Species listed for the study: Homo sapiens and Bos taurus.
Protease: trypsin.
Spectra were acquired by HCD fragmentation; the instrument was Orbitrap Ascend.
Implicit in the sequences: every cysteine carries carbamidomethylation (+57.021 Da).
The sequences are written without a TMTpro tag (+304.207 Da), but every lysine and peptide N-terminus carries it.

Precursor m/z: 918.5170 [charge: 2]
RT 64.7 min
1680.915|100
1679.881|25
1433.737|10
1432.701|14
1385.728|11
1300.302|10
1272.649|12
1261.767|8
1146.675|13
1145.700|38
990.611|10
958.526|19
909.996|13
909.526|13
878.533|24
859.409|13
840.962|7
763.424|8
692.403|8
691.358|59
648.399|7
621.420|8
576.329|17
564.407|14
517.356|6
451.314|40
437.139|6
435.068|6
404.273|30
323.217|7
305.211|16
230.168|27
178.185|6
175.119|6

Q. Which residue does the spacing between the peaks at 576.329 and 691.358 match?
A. Subtraction gives 115.029, which matches the residue mass of aspartate (D) (115.027).

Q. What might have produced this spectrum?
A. VGDDPAVWQLK - confident

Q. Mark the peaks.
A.
305.211,intact tag
451.314,y1
564.407,y2
576.329,b3
691.358,b4
878.533,y4
909.526,p-H2O 2+
958.526,b7
1145.700,y7
1272.649,b9
1385.728,b10

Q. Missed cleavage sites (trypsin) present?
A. Zero missed sites.

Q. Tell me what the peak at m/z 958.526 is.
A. Assignment for m/z 958.526: b7, i.e. the first 7 residues (VGDDPAV), charge 1+.